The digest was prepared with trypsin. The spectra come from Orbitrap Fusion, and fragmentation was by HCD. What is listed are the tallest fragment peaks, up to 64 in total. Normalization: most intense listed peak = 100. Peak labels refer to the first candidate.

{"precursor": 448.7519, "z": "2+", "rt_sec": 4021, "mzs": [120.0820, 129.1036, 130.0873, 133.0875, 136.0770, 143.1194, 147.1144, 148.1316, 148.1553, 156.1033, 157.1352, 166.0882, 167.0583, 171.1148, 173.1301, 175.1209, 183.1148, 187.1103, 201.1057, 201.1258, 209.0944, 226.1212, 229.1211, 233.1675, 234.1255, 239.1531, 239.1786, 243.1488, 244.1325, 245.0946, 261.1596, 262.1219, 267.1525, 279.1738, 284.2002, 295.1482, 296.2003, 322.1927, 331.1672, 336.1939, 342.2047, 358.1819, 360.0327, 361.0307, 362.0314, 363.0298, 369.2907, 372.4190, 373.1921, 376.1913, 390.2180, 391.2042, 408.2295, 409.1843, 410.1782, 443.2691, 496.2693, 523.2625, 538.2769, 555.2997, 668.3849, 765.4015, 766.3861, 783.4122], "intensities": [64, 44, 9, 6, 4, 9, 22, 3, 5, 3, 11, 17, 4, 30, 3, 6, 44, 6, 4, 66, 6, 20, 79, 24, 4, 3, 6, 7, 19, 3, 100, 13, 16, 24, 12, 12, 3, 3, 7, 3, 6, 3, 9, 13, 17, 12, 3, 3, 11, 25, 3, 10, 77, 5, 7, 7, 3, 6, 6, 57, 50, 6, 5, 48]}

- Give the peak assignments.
  120.0820	Imm-F
129.1036	y1-H2O
130.0873	y1-NH3
147.1144	y1
201.1258	a2
229.1211	b2
234.1255	int FN-CO
243.1488	y2-H2O
244.1325	y2-NH3
261.1596	y2
262.1219	int FN
267.1525	int FF-CO
295.1482	int FF
342.2047	b3
376.1913	int DLF
390.2180	y3-H2O
391.2042	y3-NH3
408.2295	y3
523.2625	int DLFF
538.2769	y4-NH3
555.2997	y4
668.3849	y5
765.4015	y6-H2O
766.3861	y6-NH3
783.4122	y6

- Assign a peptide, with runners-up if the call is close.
  LDLFFNK (almost certain, 99%)

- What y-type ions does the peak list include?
  y1, y2, y3, y4, y5 and y6.

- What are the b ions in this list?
  b2 and b3.